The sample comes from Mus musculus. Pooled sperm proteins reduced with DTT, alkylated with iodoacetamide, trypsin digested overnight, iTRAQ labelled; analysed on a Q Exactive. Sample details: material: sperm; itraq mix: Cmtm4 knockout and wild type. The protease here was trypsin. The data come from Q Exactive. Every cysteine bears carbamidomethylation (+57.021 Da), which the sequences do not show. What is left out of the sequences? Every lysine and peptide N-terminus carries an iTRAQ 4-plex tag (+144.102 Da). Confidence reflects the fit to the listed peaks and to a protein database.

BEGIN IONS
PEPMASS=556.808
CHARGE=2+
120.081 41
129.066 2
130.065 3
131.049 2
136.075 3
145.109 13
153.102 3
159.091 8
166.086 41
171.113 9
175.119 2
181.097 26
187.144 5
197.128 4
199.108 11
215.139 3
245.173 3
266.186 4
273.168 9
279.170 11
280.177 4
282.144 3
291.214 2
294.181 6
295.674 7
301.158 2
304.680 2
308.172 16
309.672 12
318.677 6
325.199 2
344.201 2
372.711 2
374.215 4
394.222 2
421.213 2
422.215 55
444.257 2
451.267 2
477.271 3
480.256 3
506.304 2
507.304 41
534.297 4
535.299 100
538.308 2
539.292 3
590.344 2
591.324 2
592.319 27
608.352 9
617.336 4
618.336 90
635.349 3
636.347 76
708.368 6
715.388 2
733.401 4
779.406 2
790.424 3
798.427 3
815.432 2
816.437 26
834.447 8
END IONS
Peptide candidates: {"YNLTPTIF": 0.99}
Elemental formula: C51[13C]3H81N10[15N]O14 | Calculated mass: 1111.6035 Da | Cleavages seen: 7 of 7 | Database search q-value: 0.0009 | Species: Mus musculus | Measured neutral mass: 1111.601 Da | Stretches of unproven order: none
Ion assignments:
* 120.081 = imm(F)
* 136.075 = imm(Y)
* 145.109 = intact tag
* 166.086 = y1
* 171.113 = internal TP-CO
* 181.097 = internal TP-H2O
* 187.144 = internal LT-CO
* 197.128 = internal LT-H2O
* 199.108 = internal TP
* 215.139 = internal LT
* 279.170 = y2
* 280.177 = a1
* 308.172 = b1
* 394.222 = a2
* 422.215 = b2
* 477.271 = y4
* 507.304 = a3
* 535.299 = b3
* 608.352 = a4
* 618.336 = b4-H2O
* 636.347 = b4
* 715.388 = b5-H2O
* 733.401 = b5
* 816.437 = b6-H2O
* 834.447 = b6